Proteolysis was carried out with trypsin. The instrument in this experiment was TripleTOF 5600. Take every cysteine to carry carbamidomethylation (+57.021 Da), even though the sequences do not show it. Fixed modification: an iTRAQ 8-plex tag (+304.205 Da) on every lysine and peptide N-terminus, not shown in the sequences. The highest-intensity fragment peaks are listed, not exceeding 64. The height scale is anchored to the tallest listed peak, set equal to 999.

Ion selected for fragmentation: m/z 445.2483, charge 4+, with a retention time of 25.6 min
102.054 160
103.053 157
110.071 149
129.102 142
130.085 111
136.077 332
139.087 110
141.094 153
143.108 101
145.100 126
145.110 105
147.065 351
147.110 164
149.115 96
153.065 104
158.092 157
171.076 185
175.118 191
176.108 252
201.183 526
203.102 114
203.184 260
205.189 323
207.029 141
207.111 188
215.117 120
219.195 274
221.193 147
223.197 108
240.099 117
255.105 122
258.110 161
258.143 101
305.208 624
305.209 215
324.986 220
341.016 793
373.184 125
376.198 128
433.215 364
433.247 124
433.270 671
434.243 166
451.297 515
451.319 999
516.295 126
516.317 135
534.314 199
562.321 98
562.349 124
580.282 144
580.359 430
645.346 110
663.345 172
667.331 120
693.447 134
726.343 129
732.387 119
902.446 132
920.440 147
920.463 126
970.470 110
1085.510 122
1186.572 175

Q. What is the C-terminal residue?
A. Residue: lysine (K).

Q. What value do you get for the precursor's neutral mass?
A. 1776.964 Da, which is the difference m/z − 1.00728 multiplied by 4.

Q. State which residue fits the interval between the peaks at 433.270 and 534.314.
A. The separation is 101.044, consistent with threonine (T) at residue mass 101.048.

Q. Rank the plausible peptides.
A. QTESTSFLEK 0.99

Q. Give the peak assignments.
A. 102.054 -> imm. E; 305.209 -> tag ion; 433.270 -> b1; 451.319 -> y1; 516.317 -> b2-H2O; 534.314 -> b2; 562.349 -> y2-H2O; 580.359 -> y2; 645.346 -> b3-H2O; 693.447 -> y3; 732.387 -> b4-H2O; 920.463 -> b6-H2O

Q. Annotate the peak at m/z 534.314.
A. m/z 534.314 is labelled b2, which refers to the first 2 residues (QT), charge 1+.

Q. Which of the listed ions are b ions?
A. b1 and b2.

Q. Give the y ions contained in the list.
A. y1, y2 and y3.